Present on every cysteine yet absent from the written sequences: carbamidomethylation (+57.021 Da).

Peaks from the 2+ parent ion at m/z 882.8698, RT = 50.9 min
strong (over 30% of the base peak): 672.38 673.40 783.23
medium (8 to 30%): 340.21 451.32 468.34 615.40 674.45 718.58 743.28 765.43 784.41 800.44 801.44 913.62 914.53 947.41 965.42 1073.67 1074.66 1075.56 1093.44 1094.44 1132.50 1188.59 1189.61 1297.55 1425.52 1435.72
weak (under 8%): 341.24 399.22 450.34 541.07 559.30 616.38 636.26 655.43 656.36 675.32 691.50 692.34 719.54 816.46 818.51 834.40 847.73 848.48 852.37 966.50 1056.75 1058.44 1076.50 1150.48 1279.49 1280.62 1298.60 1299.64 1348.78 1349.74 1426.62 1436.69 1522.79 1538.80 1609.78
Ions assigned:
  340.21 y_3
  468.34 y_4
  615.40 y_5
  672.38 y_6
  800.44 y_7
  913.62 y_8
  1073.67 y_9
  1188.59 y_10
  1348.78 y_11
  1435.72 y_12
  718.58 y_12++
  783.23 y_13++
  818.51 y_14++
  852.37 b_7
  965.42 b_8
  1093.44 b_9
  1150.48 b_10
  1297.55 b_11
  1425.52 b_12
  1538.80 b_13
  1609.78 b_14
  450.34 y_4-H2O
  451.32 y_4-NH3
  655.43 y_6-NH3
  399.22 b_4-H2O
  559.30 b_5-H2O
  834.40 b_7-H2O
  947.41 b_8-H2O
  1132.50 b_10-H2O
  1279.49 b_11-H2O
  616.38 y_5 iso1
  673.40 y_6 iso1
  801.44 y_7 iso1
  914.53 y_8 iso1
  966.50 b_8 iso1
  1074.66 y_9 iso1
  1094.44 b_9 iso1
  1189.61 y_10 iso1
  1298.60 b_11 iso1
  1426.62 b_12 iso1
  1436.69 y_12 iso1
Candidate: EAESCDCLQGFQIAH
Est. probability: 99%
Also possible: none
PTMs: only the fixed ones; Elemental formula: C72H109N21O27S2; Intensity explained: 79%; Backbone bonds with an ion: 14 of 14; Specificity: one end was not made by the enzyme; Order taken from the database: none

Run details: organism=Euglena gracilis. Conditions of this sample: strain: Z1; medium: Hutner's medium; material: flagellar fraction. The protease here was trypsin. MS/MS on LTQ Orbitrap Velos, fragmentation by CID. Fragment tolerance: 0.5 m/z.